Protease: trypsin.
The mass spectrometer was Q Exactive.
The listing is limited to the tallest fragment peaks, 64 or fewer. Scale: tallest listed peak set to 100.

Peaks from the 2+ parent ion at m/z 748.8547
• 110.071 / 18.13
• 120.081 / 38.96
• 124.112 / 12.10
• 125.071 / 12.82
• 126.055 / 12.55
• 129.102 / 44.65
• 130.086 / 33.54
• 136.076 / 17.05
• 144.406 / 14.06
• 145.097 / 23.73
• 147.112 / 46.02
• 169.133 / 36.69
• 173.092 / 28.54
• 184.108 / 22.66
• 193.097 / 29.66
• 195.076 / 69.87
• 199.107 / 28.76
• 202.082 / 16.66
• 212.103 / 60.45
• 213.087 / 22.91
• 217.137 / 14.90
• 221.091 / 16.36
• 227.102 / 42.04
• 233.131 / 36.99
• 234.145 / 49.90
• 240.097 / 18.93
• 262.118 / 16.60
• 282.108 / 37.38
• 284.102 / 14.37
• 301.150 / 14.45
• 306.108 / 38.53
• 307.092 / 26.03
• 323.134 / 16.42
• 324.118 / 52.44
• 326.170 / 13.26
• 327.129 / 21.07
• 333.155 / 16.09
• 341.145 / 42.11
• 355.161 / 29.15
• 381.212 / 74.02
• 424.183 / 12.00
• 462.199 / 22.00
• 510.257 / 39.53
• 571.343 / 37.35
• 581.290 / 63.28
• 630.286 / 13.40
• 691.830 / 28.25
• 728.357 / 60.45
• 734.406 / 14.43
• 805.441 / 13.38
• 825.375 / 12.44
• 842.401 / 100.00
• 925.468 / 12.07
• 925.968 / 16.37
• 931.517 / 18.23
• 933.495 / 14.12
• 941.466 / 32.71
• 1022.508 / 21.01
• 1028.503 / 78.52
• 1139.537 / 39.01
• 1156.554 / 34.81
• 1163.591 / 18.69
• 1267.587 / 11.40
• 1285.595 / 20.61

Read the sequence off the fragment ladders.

The 2+ precursor ion, m/z 748.8547, has neutral mass 1495.695 Da.

Stepping through the y ions from the C-terminus, beginning from water plus a proton (19.018):
y1 147.112: +128.094 = K
y2 234.145: +87.033 = S
y3 381.212: +147.067 = F
y4 510.257: +129.045 = E
y5 581.290: +71.033 = A
y6 728.357: +147.067 = F
y7 842.401: +114.044 = N
y8 941.466: +99.065 = V
y9 1028.503: +87.037 = S
y10 1156.554: +128.051 = Q
y11 1285.595: +129.041 = E
From: last y ion; to: whole peptide (MH+); difference: 211.11 = a gap (could be N + P, in either order)

b series, N-terminal residue first, counted from a proton (1.007):
b2 212.103: +211.096 = a gap (could be N + P, in either order)
b3 341.145: +129.042 = E

These steps get as far as (211.096 Da)EQSVNFAEFSK, leaving the gaps open.

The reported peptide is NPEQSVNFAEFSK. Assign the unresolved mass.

211.096 = NP (calculated 211.096)
The peptide's calculated mass is 1495.694 Da.

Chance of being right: 99%
Marked peaks: 120.081 -> F immonium, 129.102 -> y(1)-H2O, 130.086 -> y(1)-NH3, 147.112 -> y(1), 184.108 -> a(2), 195.076 -> b(2)-NH3, 199.107 -> int PE-CO, 212.103 -> b(2), 227.102 -> int PE, 234.145 -> y(2), 262.118 -> int NF, 301.150 -> int SVN, 323.134 -> b(3)-H2O, 324.118 -> b(3)-NH3, 333.155 -> int NFA, 341.145 -> b(3), 355.161 -> int PEQ, 381.212 -> y(3), 462.199 -> int NFAE, 510.257 -> y(4), 581.290 -> y(5), 691.830 -> y(12)^2, 728.357 -> y(6), 825.375 -> y(7)-NH3, 842.401 -> y(7), 941.466 -> y(8), 1028.503 -> y(9), 1139.537 -> y(10)-NH3, 1156.554 -> y(10), 1267.587 -> y(11)-H2O, 1285.595 -> y(11)